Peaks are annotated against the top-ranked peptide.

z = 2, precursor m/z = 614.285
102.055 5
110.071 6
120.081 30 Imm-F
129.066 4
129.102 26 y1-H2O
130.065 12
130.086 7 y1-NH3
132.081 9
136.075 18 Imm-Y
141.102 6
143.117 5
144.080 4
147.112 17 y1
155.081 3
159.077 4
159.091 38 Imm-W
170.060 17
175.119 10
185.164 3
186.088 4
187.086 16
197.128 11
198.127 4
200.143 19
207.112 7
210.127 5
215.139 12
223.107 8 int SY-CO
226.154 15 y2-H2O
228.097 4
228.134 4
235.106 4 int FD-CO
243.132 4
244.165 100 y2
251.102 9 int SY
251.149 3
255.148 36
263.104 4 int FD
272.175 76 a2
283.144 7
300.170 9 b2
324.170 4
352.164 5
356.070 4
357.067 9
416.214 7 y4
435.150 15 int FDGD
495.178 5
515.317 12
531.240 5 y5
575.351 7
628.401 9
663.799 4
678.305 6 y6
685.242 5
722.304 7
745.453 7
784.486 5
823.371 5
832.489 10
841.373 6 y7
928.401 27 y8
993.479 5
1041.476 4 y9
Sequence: WISYFDGDPK (0.99)
Mods: none
Elemental formula: C59H78N12O17
Intensity explained: 57%
Cleavages seen: 8 of 9
Source protein: Alanine--tRNA ligase, mitochondrial (AARS2, Q5JTZ9)

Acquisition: This sample is of Homo sapiens origin. Sample conditions: run type: fraction series; strain: MHCC97H; material: cells; health: hepatocellular carcinoma; method: Q Exactive, data-dependent LC-MS/MS. MS/MS fragmentation: HCD.